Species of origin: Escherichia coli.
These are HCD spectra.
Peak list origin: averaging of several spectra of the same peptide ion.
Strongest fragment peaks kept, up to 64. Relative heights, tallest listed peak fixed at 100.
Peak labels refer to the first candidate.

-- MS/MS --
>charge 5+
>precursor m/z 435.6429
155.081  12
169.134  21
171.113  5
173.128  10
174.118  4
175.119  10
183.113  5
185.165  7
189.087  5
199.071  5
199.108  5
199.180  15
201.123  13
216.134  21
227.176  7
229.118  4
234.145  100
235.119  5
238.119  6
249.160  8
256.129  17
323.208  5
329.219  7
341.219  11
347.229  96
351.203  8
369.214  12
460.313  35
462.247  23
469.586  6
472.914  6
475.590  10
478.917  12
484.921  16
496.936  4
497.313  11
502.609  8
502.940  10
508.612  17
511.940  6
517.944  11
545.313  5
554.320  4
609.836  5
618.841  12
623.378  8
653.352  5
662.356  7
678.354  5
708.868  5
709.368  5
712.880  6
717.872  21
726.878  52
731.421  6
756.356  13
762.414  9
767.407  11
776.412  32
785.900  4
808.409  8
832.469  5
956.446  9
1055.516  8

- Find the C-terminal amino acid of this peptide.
  Lysine, i.e. K.

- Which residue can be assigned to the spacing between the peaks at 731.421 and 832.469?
  For a gap of 101.048, the match is threonine (T), with residue mass 101.048.

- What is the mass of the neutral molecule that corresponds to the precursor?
  2173.178 Da, which is the difference m/z − 1.00728 multiplied by 5.

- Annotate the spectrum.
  {"b2": 155.081, "internal-LS-CO": 173.128, "y3++": 174.118, "internal-LS-H2O": 183.113, "internal-IL-CO": 199.180, "internal-LS": 201.123, "y2-H2O": 216.134, "internal-IL": 227.176, "internal-EV": 229.118, "y2": 234.145, "internal-PH": 235.119, "b3-H2O": 238.119, "b5++": 249.160, "b3": 256.129, "y3-H2O": 329.219, "a4": 341.219, "y3": 347.229, "b4-H2O": 351.203, "b4": 369.214, "y4": 460.313, "b13+++": 484.921, "b5": 497.313, "b14+++": 517.944, "b10-H2O++": 545.313, "b10++": 554.320, "b11-H2O++": 609.836, "b11++": 618.841, "y5": 623.378, "b12-H2O++": 653.352, "b12++": 662.356, "b13-H2O++": 717.872, "b13++": 726.878, "b7": 731.421, "b14-H2O++": 767.407, "b14++": 776.412, "b8": 832.469}

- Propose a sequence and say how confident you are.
  PGTIKPHTKFESEVYILSK
Chance of being right: 99%

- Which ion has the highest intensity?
  Ion: y2. m/z: 234.145. Corresponds to the last 2 residues (SK), charge 1+.

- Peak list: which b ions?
  b2, b3, b4, b5, b7, b8, b10, b11, b12, b13 and b14.

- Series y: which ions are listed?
  y2, y3, y4 and y5.

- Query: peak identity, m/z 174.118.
  The peak at m/z 174.118 comes from y3++, that is, the last 3 residues (LSK), charge 2+.